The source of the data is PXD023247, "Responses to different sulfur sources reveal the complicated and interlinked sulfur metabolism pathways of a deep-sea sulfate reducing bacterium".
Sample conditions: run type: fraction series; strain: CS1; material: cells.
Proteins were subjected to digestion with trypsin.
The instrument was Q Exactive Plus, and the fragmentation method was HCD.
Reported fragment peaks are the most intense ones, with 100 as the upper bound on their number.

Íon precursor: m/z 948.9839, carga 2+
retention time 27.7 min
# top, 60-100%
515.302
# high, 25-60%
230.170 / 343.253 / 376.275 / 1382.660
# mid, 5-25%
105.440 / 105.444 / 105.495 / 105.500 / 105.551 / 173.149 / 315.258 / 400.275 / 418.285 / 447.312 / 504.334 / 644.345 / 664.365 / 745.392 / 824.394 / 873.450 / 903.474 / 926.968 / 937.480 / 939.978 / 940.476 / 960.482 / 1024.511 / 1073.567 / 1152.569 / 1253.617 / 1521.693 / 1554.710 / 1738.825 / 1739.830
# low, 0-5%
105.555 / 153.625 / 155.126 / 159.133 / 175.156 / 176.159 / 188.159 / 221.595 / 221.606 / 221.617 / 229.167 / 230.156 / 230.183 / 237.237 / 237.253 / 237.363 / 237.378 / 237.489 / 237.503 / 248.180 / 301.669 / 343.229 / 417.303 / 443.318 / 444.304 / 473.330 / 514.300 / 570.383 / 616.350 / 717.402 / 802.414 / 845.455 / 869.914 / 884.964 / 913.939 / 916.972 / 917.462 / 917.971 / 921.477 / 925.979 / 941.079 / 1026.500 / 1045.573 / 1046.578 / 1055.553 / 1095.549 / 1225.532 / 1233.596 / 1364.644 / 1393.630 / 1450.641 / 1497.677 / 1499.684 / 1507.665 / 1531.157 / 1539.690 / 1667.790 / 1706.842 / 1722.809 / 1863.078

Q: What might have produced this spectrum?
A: [TMT6plex]-IGDETGASIC[Carbamidomethyl]C[Carbamidomethyl]GAK[TMT6plex] (prob. 0.99)

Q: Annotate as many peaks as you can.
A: y1 +K[TMT6plex] at 376.28 | y2 +A at 447.31 | y3 +G at 504.33 | y4 +C[Carbamidomethyl] at 664.37 | y5 +C[Carbamidomethyl] at 824.39 | y6 +I at 937.48 | y7 +S at 1024.51 | y8 +A at 1095.55 | y9 +G at 1152.57 | y10 +T at 1253.62 | y11 +E at 1382.66 | y12 +D at 1497.68 | y13 +G at 1554.71 | b1 +[TMT6plex]-I at 343.25 | b2 +G at 400.28 | b3 +D at 515.30 | b4 +E at 644.35 | b5 +T at 745.39 | b6 +G at 802.41 | b7 +A at 873.45 | b8 +S at 960.48 | b9 +I at 1073.57 | b10 +C[Carbamidomethyl] at 1233.60 | b11 +C[Carbamidomethyl] at 1393.63 | b12 +G at 1450.64 | b13 +A at 1521.69 | y11-H2O at 1364.64 | b9-H2O at 1055.55 | a1 at 315.26 | a4 at 616.35 | a5 at 717.40 | a7 at 845.46 | a9 at 1045.57 | precursor-H2O^2 at 939.98 | precursor-NH3^2 at 940.48 | tag ion at 230.17

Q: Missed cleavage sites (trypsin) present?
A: Zero.

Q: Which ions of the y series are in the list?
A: y1, y2, y3, y4, y5, y6, y7, y8, y9, y10, y11, y12 and y13.

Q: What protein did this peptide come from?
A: Dissimilatory-type sulfite reductase subunit alpha (dsrA, A0A6P1ZMT0), residues 319 to 332.

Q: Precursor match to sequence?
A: Calculated m/z: 948.9816; error: +2.4 ppm.